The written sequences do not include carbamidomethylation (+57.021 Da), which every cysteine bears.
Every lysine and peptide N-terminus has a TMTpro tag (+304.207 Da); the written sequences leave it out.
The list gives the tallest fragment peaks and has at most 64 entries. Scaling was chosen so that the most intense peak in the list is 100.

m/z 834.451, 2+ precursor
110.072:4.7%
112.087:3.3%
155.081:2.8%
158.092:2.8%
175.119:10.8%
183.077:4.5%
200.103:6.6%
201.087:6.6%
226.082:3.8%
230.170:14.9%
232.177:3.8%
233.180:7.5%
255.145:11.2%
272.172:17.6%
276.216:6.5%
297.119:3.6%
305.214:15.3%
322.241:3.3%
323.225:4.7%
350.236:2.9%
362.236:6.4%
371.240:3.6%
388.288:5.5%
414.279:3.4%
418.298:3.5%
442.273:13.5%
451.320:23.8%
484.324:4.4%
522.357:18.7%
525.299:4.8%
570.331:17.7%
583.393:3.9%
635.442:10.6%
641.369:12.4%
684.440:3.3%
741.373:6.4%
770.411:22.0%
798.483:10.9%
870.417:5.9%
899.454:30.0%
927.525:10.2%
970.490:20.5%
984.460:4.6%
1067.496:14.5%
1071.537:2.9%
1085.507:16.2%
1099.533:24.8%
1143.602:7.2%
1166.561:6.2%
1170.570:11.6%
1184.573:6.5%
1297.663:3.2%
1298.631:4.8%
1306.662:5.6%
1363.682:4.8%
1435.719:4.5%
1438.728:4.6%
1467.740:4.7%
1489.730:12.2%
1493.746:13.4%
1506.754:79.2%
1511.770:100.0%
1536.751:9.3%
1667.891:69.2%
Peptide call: GYSEENTVLVPR (99%)
PTMs: only the fixed ones | Chemical formula: C67[13C]7H119N17[15N]2O24 | Monoisotopic mass: 1666.8851 Da | Share of listed intensity explained: 32% | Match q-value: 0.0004 | From protein: Protein PBDC1 (PBDC1, A0A9F5J7F9) | Protein positions: 43-54 | Taxon: Python bivittatus | Stretches of unproven order: S3-E4
Ions assigned:
ion	m/z
imm. R-NH3	112.09
y1-NH3+	158.09
y1+	175.12
y2-NH3+	255.15
y2+	272.17
intact tag	305.21
b1+	362.24
y3+	371.24
y4+	484.32
b2+	525.30
y5+	583.39
y6+	684.44
b4+	741.37
y7+	798.48
b5+	870.42
y8+	927.53
b6+	984.46
b7-H2O+	1067.50
b7+	1085.51
y10+	1143.60
b8-H2O+	1166.56
b8+	1184.57
b9+	1297.66
y11+	1306.66
precursor+	1667.89

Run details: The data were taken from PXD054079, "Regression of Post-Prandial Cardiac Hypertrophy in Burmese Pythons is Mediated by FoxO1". Organism(s): Python bivittatus. The sample: material: heart ventricle tissue; mixed: pooled feeding timepoints (TMT multiplex). Proteolysis: trypsin. The peptides were measured on Q Exactive HF-X. Peaks come from MaxQuant's processed lists, in which most multiply charged fragments are given as 1+.